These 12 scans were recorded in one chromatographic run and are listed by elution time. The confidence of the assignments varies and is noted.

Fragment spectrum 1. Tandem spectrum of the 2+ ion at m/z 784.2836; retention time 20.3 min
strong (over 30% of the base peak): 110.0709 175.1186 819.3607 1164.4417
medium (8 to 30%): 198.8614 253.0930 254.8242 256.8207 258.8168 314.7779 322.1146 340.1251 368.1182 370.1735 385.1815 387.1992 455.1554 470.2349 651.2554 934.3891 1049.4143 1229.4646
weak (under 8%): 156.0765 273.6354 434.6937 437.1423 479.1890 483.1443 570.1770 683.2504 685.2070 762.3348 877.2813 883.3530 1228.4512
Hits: {"SDHDDDGYEM(+15.99)PDR": "near certain, 98%"}
Marked peaks: {"y1": 175.1186, "y3": 387.1992, "y7": 883.3530, "y10": 1228.4512, "y11^2": 683.2504, "b3": 340.1251, "b4": 455.1554, "b5": 570.1770, "b6": 685.2070, "y3-NH3": 370.1735, "y4-CH4SO": 470.2349, "y7-CH4SO": 819.3607, "y8-CH4SO": 934.3891, "y9-CH4SO": 1049.4143, "y10-CH4SO": 1164.4417, "y11-CH4SO^2": 651.2554, "b3-H2O": 322.1146, "b4-H2O": 437.1423, "DH internal": 253.0930, "DHD internal": 368.1182, "DHDD internal": 483.1443, "H immonium": 110.0709, "y10 iso1": 1229.4646}

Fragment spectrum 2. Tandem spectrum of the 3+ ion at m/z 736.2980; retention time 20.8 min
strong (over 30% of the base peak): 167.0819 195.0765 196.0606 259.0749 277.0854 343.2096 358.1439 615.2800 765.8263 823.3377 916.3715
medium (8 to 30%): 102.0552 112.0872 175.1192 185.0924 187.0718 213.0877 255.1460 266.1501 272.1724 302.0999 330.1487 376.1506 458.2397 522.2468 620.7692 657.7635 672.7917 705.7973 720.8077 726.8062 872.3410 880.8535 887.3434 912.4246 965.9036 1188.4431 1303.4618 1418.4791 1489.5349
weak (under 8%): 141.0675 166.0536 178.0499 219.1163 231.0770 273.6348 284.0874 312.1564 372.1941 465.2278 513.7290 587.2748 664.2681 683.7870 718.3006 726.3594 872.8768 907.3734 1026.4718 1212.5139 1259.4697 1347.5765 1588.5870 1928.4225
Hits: {"EM(+15.99)VADDGEDGENGEREDAPR": "near certain, 99%"}
Marked peaks: {"y1": 175.1192, "y2": 272.1724, "y3": 343.2096, "y4": 458.2397, "y5": 587.2748, "y6^2": 372.1941, "y8^2": 465.2278, "y9^2": 522.2468, "y11^2": 615.2800, "y12^2": 672.7917, "y14^2": 765.8263, "y15^2": 823.3377, "y16^2": 880.8535, "y17^2": 916.3715, "y18^2": 965.9036, "b2": 277.0854, "b3": 376.1506, "y2-NH3": 255.1460, "y6-NH3": 726.3594, "y8-NH3": 912.4246, "y9-NH3^2": 513.7290, "y16-NH3^2": 872.3410, "y17-H2O^2": 907.3734, "b2-CH4SO": 213.0877, "b2-H2O": 259.0749, "b3-CH4SO": 312.1564, "b3-H2O": 358.1439, "a1": 102.0552, "AD internal": 187.0718, "ADD internal": 302.0999, "R-NH3 immonium": 112.0872}

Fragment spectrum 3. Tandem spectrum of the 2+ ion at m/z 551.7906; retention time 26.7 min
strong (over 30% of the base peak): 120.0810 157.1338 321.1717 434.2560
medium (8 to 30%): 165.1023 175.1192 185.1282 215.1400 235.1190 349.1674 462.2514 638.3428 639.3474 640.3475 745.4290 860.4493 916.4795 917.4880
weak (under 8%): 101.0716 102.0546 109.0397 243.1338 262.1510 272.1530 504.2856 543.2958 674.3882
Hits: {"LEDAGLIESR": "near certain, 98%"}
Marked peaks: {"y1": 175.1192, "y2": 262.1510, "y4": 504.2856, "y6": 674.3882, "y7": 745.4290, "y8": 860.4493, "b2": 243.1338, "a2": 215.1400, "E immonium": 102.0546}

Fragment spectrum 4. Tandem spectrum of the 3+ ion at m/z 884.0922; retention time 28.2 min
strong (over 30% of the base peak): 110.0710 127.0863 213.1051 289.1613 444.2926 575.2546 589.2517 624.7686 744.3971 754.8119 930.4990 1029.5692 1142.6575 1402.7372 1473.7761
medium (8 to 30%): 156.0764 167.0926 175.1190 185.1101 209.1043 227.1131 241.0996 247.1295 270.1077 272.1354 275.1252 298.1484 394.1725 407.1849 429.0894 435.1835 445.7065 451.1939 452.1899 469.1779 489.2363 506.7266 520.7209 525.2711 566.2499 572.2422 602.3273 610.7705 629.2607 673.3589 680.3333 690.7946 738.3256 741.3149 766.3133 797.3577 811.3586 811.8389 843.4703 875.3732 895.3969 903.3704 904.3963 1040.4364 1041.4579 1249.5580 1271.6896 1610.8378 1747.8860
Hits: no confident match

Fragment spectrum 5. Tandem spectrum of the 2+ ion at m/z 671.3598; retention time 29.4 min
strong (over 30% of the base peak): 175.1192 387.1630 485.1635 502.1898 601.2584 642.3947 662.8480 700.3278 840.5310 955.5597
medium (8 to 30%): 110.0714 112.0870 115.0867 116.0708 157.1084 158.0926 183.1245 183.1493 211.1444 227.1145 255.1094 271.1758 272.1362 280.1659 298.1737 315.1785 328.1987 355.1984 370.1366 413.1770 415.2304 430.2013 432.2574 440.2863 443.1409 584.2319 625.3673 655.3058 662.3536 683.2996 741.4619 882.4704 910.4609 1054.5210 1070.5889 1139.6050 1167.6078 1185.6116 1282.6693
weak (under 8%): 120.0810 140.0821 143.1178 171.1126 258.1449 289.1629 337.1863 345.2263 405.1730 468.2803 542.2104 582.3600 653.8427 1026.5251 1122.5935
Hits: {"RDDDVVPLSGLR": "near certain, 99%"}
Marked peaks: {"y1": 175.1192, "y3": 345.2263, "y4": 432.2574, "y6": 642.3947, "y7": 741.4619, "y8": 840.5310, "y9": 955.5597, "y10": 1070.5889, "y11": 1185.6116, "b2": 272.1362, "b3": 387.1630, "b4": 502.1898, "b5": 601.2584, "b6": 700.3278, "b8": 910.4609, "b10": 1054.5210, "b11": 1167.6078, "y1-H2O": 157.1084, "y1-NH3": 158.0926, "y2-NH3": 271.1758, "y3-NH3": 328.1987, "y4-NH3": 415.2304, "y6-NH3": 625.3673, "b2-NH3": 255.1094, "b3-NH3": 370.1366, "b4-NH3": 485.1635, "b5-NH3": 584.2319, "b6-NH3": 683.2996, "a8": 882.4704, "a10": 1026.5251, "a11": 1139.6050, "prec-H2O^2": 662.3536, "prec-NH3^2": 662.8480, "GL-CO internal": 143.1178, "GL internal": 171.1126, "PL-CO internal": 183.1493, "PL internal": 211.1444, "LSG internal": 258.1449, "PLSG internal": 355.1984, "PLSGL internal": 468.2803, "R-NH3 immonium": 112.0870}

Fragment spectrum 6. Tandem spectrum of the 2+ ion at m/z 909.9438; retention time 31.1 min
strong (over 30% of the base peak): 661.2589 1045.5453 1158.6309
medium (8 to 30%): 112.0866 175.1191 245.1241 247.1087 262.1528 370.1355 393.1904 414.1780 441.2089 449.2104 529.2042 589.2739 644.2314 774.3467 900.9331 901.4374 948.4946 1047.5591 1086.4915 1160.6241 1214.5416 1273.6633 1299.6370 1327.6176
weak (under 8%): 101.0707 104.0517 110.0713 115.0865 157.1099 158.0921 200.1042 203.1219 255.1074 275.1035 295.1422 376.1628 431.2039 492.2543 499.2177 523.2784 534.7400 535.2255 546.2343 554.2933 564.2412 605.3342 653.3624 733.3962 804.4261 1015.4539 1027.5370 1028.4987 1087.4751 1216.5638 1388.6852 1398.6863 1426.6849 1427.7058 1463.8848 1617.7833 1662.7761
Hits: not identified

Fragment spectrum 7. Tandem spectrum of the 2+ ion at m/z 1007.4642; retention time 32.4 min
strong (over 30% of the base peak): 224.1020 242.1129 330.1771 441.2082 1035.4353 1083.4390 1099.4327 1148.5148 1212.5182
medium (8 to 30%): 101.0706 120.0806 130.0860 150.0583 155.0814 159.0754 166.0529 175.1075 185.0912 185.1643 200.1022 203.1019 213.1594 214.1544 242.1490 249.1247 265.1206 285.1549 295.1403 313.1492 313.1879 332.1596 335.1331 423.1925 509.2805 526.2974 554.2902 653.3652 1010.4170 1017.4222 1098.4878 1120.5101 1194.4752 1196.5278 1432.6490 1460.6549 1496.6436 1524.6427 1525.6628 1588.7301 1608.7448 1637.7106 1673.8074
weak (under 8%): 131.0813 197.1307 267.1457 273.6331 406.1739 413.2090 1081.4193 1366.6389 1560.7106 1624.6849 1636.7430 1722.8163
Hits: unidentified

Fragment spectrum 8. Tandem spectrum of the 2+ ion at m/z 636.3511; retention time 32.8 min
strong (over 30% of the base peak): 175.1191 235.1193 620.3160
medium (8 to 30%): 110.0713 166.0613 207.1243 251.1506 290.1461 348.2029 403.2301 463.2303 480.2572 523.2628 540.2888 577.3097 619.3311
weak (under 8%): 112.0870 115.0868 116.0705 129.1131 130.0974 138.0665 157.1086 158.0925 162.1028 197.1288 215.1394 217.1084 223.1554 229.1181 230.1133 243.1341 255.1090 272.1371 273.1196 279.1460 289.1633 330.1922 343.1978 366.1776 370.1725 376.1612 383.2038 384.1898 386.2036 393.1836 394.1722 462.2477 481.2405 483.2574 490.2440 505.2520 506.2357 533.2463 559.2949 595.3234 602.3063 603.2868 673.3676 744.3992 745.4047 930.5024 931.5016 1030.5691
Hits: {"ELVSVAALAENR": "toss-up, 55%", "anything else": "toss-up, 45%"}
Marked peaks: {"y1": 175.1191, "y2": 289.1633, "y6": 673.3676, "y7": 744.3992, "y9": 930.5024, "b2": 243.1341, "y1-H2O": 157.1086, "y1-NH3": 158.0925, "y2-NH3": 272.1371, "a2": 215.1394, "R-NH3 immonium": 112.0870, "R immonium": 129.1131}

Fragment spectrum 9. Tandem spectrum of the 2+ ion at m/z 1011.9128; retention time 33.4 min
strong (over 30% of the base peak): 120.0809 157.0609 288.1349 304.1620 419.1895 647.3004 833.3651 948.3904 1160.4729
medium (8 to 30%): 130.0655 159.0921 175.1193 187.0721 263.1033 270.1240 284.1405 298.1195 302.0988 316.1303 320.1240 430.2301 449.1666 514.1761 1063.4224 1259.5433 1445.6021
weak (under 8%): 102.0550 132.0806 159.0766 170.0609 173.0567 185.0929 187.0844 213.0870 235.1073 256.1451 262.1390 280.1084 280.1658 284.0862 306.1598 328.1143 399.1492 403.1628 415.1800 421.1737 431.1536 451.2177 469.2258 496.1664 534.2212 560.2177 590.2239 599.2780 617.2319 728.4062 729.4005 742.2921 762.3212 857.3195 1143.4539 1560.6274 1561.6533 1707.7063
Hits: {"EWFDGEVPDDADLDDER": "near certain, 99%"}
Marked peaks: {"y1": 175.1193, "y2": 304.1620, "y3": 419.1895, "y4": 534.2212, "y5": 647.3004, "y6": 762.3212, "y7": 833.3651, "y8": 948.3904, "y9": 1063.4224, "y10": 1160.4729, "y11": 1259.5433, "y13": 1445.6021, "y14": 1560.6274, "y15": 1707.7063, "b2": 316.1303, "y10-NH3": 1143.4539, "b2-H2O": 298.1195, "b4-H2O": 560.2177, "b5-H2O": 617.2319, "a1": 102.0550, "a2": 288.1349, "GE-CO internal": 159.0766, "DG internal": 173.0567, "PD-CO internal": 185.0929, "GE internal": 187.0721, "PD internal": 213.0870, "FD-CO internal": 235.1073, "FD internal": 263.1033, "DGE-H2O internal": 284.0862, "DGE internal": 302.0988, "FDG internal": 320.1240, "PDD internal": 328.1143, "PDDA internal": 399.1492, "DADL internal": 415.1800, "FDGE internal": 449.1666, "PDDAD internal": 514.1761, "F immonium": 120.0809, "W immonium": 159.0921}

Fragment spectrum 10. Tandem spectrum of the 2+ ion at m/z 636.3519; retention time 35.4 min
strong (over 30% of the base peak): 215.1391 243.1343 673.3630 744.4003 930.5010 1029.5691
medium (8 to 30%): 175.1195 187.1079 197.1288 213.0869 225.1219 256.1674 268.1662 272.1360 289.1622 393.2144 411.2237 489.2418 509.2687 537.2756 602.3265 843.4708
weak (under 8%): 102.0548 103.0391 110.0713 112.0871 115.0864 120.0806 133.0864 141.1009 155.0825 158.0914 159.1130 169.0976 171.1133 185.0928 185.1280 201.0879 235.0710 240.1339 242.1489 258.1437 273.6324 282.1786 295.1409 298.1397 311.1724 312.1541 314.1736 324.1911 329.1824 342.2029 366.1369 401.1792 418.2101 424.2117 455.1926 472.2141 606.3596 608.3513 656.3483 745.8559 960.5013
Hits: {"ELVSVAALAENR": "near certain, 99%"}
Marked peaks: {"y1": 175.1195, "y2": 289.1622, "y4": 489.2418, "y5": 602.3265, "y6": 673.3630, "y7": 744.4003, "y8": 843.4708, "y9": 930.5010, "y10": 1029.5691, "b2": 243.1343, "b3": 342.2029, "y1-NH3": 158.0914, "y2-NH3": 272.1360, "y3-NH3": 401.1792, "y4-NH3": 472.2141, "b2-H2O": 225.1219, "b3-H2O": 324.1911, "b4-H2O": 411.2237, "a1": 102.0548, "a2": 215.1391, "VS-CO internal": 159.1130, "VS-H2O internal": 169.0976, "VA internal": 171.1133, "AL internal": 185.1280, "VS internal": 187.1079, "AE internal": 201.0879, "SVA-H2O internal": 240.1339, "VAA internal": 242.1489, "AAL internal": 256.1674, "SVA internal": 258.1437, "LAE internal": 314.1736, "SVAA internal": 329.1824, "R-NH3 immonium": 112.0871}

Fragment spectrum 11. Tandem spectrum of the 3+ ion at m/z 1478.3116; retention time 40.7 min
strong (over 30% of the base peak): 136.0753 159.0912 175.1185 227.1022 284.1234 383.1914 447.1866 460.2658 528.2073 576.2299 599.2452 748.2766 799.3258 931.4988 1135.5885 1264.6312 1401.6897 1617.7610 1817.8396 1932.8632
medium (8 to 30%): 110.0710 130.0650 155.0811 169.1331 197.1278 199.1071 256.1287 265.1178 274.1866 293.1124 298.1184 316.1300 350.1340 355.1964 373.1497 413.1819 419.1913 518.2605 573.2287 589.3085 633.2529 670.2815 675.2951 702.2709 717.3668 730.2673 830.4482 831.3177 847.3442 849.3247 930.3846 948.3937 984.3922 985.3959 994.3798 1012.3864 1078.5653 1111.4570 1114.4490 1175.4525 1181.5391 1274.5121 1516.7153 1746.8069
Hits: {"VPGEYEGDTYYPEWDAAEWELDAETDHEGFTLQEWVR": "near certain, 99%"}
Marked peaks: {"y1": 175.1185, "y2": 274.1866, "y3": 460.2658, "y4": 589.3085, "y5": 717.3668, "y6": 830.4482, "y7": 931.4988, "y8": 1078.5653, "y9": 1135.5885, "y10": 1264.6312, "y11": 1401.6897, "y12": 1516.7153, "y13": 1617.7610, "y14": 1746.8069, "y15": 1817.8396, "y16": 1932.8632, "b2": 197.1278, "b4": 383.1914, "b6": 675.2951, "b8": 847.3442, "b9": 948.3937, "b10": 1111.4570, "b11": 1274.5121, "b9-H2O": 930.3846, "a2": 169.1331, "a4": 355.1964, "PG internal": 155.0811, "PE-CO internal": 199.1071, "PE internal": 227.1022, "TY internal": 265.1178, "PGE internal": 284.1234, "EY internal": 293.1124, "EW-H2O internal": 298.1184, "EW internal": 316.1300, "GEY internal": 350.1340, "WDA internal": 373.1497, "PEW internal": 413.1819, "PGEY internal": 447.1866, "PEWD internal": 528.2073, "PGEYE internal": 576.2299, "PEWDA internal": 599.2452, "PGEYEG internal": 633.2529, "PEWDAA internal": 670.2815, "H immonium": 110.0710, "Y immonium": 136.0753, "W immonium": 159.0912}

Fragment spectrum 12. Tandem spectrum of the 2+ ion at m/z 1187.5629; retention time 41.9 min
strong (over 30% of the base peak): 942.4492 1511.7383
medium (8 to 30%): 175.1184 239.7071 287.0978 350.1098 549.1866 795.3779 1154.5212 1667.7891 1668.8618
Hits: {"GSNGDLYGVPLFPDFPTMQYR": "very likely, 90%"}
Marked peaks: {"y1": 175.1184, "y6": 795.3779, "y7": 942.4492, "y9": 1154.5212, "y12": 1511.7383, "NGD internal": 287.0978}

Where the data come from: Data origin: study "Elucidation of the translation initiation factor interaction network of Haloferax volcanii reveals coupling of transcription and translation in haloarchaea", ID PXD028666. Organism(s): Haloferax volcanii. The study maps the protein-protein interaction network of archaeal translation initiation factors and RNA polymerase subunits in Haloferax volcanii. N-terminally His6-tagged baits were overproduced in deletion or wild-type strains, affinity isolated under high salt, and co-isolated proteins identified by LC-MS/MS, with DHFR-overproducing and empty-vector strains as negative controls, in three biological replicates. The proteins had been digested by trypsin. Acquired on LTQ Orbitrap Velos with HCD.